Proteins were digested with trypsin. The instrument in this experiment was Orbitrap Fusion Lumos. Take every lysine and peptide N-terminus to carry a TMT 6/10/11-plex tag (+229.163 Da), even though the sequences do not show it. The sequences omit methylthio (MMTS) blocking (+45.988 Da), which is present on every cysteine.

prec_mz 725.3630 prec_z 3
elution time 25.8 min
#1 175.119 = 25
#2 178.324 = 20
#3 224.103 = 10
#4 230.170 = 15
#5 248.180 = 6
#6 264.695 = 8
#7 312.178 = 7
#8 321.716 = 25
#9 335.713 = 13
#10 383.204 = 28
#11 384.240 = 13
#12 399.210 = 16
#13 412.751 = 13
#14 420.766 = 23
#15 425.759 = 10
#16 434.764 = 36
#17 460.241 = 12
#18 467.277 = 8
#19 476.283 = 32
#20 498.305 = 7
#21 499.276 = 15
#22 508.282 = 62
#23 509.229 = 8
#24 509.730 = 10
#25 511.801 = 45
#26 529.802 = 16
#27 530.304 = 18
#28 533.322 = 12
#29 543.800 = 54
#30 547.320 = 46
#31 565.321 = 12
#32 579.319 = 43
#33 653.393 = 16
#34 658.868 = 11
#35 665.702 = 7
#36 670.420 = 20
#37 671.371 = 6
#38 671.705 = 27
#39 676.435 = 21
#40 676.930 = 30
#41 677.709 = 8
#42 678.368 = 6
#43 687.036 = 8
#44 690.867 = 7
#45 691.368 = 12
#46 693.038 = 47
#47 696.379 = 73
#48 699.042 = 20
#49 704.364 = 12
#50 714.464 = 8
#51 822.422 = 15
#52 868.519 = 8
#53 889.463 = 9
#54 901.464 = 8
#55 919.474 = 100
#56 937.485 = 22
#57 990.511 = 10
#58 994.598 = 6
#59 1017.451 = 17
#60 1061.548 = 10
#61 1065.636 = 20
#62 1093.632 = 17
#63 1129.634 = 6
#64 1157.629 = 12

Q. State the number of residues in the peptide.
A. It contains 18 residues.

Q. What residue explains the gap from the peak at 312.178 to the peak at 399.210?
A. The distance between the peaks is 87.032, which fits the residue mass of serine (S), 87.032.

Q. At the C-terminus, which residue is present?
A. Residue: arginine (R).

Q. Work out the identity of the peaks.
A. 175.119 y1+, 312.178 y2+, 399.210 y3+, 696.379 y6+, 1017.451 y9+, 509.229 y9++, 670.420 b4+, 335.713 b4++, 384.240 b5++, 868.519 b6+, 434.764 b6++, 508.282 b7++, 543.800 b8++, 1157.629 b9+, 579.319 b9++, 678.368 y6-H2O+, 383.204 y7-H3PO4++, 822.422 y8-H3PO4+, 919.474 y9-H3PO4+, 460.241 y9-H3PO4++, 990.511 y10-H3PO4+, 1061.548 y11-H3PO4+, 653.393 b4-NH3+, 425.759 b6-H2O++, 499.276 b7-H2O++, 1093.632 b9-CH4SO+, 690.867 b12-H3PO4++, 1129.634 a9+, 230.170 intact tag, 509.730 y9++ 13C

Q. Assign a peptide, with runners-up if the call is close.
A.
#1 RAVNPTM(ox)AAPGS(ph)PSLSHR (0.99)